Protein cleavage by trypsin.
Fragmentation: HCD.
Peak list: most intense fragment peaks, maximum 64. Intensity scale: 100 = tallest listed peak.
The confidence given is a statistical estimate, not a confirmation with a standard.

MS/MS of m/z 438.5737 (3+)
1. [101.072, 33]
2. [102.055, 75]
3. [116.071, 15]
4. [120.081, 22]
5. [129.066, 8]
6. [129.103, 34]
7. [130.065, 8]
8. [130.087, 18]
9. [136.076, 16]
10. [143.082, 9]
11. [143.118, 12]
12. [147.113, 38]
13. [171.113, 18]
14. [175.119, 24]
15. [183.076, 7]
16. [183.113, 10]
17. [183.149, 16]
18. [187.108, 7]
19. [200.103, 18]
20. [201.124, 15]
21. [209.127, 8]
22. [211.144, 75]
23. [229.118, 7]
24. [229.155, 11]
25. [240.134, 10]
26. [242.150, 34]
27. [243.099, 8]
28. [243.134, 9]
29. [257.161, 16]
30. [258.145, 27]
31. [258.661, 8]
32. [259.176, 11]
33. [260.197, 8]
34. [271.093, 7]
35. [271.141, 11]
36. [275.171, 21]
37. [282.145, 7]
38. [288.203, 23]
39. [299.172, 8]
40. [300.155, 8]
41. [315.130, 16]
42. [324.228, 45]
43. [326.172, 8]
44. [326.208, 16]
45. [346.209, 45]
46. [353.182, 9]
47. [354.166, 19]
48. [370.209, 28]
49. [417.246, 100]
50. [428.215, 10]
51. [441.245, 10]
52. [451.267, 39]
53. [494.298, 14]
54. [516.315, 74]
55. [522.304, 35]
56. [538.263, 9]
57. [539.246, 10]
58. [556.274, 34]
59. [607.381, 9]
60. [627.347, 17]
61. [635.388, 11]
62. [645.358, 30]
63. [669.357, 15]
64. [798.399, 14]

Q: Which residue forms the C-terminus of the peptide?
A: That is lysine (K).

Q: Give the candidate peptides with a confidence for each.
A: AGLQADLEVAAQK
Estimated confidence: 0.99

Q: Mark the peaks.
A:
101.07  a2
102.06  E immonium
129.07  b2
129.10  y1-H2O
130.09  y1-NH3
143.08  internal AA
143.12  internal GL-CO
147.11  y1
171.11  internal GL
200.10  internal QA
201.12  internal DL-CO
209.13  y4++
229.12  internal DL
242.15  b3
243.13  internal LE
257.16  y2-H2O
258.15  y2-NH3
258.66  y5++
271.14  internal AAQ
275.17  y2
299.17  internal GLQ
300.16  internal ADL
315.13  internal QAD
346.21  y3
353.18  b4-NH3
370.21  b4
417.25  y4
428.22  internal LQAD
441.25  b5
516.32  y5
538.26  b6-H2O
539.25  b6-NH3
556.27  b6
627.35  y6-H2O
645.36  y6
669.36  b7
798.40  b8

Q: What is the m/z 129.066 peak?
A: m/z 129.066 is due to b2, that is, the first 2 residues (AG), charge 1+.

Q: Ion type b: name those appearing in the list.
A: b2, b3, b4, b5, b6, b7 and b8.